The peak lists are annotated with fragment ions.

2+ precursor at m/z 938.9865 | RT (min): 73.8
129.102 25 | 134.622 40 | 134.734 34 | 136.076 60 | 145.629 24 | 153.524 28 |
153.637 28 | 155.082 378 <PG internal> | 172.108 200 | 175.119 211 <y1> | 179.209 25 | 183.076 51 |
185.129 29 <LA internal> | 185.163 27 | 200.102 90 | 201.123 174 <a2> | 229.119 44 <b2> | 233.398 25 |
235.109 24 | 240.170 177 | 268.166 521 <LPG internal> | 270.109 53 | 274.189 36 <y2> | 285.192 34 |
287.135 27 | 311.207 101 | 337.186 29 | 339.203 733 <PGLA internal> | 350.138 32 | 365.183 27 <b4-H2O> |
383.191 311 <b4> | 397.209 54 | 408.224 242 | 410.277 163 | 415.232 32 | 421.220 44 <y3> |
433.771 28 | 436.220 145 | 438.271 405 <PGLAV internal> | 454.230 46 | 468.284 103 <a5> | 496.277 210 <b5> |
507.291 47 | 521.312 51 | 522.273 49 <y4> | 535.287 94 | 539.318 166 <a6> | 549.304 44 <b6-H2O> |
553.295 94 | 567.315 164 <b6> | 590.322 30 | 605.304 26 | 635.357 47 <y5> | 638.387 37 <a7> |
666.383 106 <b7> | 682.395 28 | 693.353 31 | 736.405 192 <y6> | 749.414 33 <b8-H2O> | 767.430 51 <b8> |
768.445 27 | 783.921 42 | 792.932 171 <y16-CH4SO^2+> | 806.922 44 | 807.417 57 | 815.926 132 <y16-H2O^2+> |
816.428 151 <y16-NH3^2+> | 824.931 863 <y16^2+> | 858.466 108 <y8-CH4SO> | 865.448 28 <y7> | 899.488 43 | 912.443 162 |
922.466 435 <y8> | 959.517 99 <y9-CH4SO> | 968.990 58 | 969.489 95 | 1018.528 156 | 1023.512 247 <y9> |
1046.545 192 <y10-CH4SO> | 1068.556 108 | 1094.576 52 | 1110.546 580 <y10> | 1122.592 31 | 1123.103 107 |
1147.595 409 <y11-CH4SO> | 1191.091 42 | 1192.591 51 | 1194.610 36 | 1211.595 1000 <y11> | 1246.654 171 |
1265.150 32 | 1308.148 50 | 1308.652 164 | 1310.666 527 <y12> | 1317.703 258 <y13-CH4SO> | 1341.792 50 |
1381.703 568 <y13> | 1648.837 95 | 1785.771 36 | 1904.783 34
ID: DLPGLAVTSTGETLTM(+15.99)VR [99%]
Modifications: oxidation on M16; Molecular formula: C79H137N21O29S; Calculated mass: 1875.9612 Da; Mass error: -1.5 ppm; Bonds covered: 15 of 17; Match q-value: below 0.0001; Measured neutral mass: 1875.958 Da

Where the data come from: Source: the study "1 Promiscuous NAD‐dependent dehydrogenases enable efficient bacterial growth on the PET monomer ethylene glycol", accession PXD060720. Biological source: Paracoccus denitrificans SD1. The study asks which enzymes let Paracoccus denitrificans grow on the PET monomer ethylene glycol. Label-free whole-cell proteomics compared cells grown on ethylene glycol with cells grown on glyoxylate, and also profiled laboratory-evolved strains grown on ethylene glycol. Experimental condition: material: cells. Protein digestion was performed with trypsin. The instrument in this experiment was Orbitrap Exploris 480; ions were fragmented by HCD.